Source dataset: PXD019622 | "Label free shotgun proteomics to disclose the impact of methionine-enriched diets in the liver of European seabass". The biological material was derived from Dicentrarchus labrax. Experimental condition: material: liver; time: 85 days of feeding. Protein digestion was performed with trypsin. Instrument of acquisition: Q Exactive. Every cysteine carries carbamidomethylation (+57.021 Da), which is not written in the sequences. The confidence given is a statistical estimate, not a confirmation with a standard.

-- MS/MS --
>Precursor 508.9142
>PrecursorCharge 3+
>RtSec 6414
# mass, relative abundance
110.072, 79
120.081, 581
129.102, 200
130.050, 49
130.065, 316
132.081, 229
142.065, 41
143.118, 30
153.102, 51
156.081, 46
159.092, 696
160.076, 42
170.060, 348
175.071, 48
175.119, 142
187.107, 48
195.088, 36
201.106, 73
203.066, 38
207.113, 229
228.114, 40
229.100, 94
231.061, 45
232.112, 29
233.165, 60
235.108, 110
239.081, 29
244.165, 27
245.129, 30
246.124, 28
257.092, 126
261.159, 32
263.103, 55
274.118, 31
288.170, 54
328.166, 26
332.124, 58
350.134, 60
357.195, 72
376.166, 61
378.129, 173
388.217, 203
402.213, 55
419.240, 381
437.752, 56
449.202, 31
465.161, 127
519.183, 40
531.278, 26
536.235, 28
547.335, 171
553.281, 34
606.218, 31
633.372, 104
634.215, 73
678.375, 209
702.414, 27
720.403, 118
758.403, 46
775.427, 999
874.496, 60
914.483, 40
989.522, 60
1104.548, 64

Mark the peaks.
{"175.119": "y1 +R", "419.240": "y3 +PF", "547.335": "y4 +K", "678.375": "y5 +M", "775.427": "y6 +P", "388.217": "y6++", "874.496": "y7 +V", "437.752": "y7++", "989.522": "y8 +D", "1104.548": "y9 +D", "274.118": "b2 +WS", "402.213": "y3-NH3", "758.403": "y6-NH3", "246.124": "a2", "201.106": "PM-CO internal", "203.066": "DD-CO internal", "207.113": "SF-CO internal", "229.100": "PM internal", "231.061": "DD internal", "235.108": "SF internal", "245.129": "PF internal", "263.103": "FD internal", "328.166": "VPM internal", "332.124": "SFD-H2O internal", "350.134": "SFD internal", "357.195": "PMK internal", "378.129": "FDD internal", "465.161": "SFDD internal", "120.081": "imm. F", "159.092": "imm. W"}

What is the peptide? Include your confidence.
WSFDDVPMKPFR
Probability correct: 0.99

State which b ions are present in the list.
b2.